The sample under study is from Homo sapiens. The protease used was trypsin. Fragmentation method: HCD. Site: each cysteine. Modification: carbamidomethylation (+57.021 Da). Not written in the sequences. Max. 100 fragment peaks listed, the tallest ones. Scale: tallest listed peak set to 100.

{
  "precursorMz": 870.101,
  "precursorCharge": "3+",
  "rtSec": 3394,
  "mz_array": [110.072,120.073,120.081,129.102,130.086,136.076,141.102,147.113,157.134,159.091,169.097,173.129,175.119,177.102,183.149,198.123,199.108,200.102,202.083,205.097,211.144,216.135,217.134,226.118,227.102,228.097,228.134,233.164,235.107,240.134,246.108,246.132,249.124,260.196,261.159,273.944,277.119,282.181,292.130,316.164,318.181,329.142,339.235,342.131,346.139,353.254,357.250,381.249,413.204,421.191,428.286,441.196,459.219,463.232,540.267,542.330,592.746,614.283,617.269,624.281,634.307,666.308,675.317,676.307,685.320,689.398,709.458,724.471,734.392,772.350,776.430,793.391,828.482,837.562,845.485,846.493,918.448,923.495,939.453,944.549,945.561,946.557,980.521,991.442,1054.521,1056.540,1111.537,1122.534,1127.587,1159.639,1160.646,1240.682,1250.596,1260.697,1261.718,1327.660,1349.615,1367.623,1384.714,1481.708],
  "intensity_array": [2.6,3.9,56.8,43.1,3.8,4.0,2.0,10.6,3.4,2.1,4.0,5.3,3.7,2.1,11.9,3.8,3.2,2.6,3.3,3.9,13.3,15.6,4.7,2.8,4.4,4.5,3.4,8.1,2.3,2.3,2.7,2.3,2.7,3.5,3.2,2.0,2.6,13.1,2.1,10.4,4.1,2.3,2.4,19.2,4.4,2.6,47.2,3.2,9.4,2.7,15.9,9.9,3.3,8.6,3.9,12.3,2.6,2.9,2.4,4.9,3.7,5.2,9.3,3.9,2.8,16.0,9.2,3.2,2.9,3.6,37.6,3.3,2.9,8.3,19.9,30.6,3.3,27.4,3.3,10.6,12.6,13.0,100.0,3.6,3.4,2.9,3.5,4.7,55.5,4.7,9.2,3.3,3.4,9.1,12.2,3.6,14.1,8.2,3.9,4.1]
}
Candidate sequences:
1. SKPFVFGN[+0.9840]SSATGSLFGFSFNAPLK, probability 85%
Monoisotopic mass: 2607.3009 Da
Matched intensity: 59%
Protein: RANBP2-like and GRIP domain-containing protein 5/6 (RGPD5, Q99666)
Location: 1554-1578
Measured neutral mass: 2607.281 Da
What each peak is: 147.113 = y1, 260.196 = y2, 357.250 = y3, 428.286 = y4, 542.330 = y5, 689.398 = y6, 776.430 = y7, 923.495 = y8, 980.521 = y9, 1127.587 = y10, 1240.682 = y11, 1384.714 = y13, 216.135 = b2, 1481.708 = b15, 129.102 = y1-H2O, 130.086 = y1-NH3, 734.392 = y14-H2O 2+, 198.123 = b2-H2O, 199.108 = b2-NH3, 676.307 = b14-NH3 2+, 141.102 = int(AP-CO), 169.097 = int(AP), 177.102 = int(FG-CO), 183.149 = int(PL-CO), 205.097 = int(FG), 211.144 = int(PL), 228.097 = int(SSA-H2O), 233.164 = int(LF-CO), 235.107 = int(FS), 246.108 = int(SSA), 261.159 = int(LF), 282.181 = int(APL), 292.130 = int(GFS), 318.181 = int(LFG), 120.081 = F immonium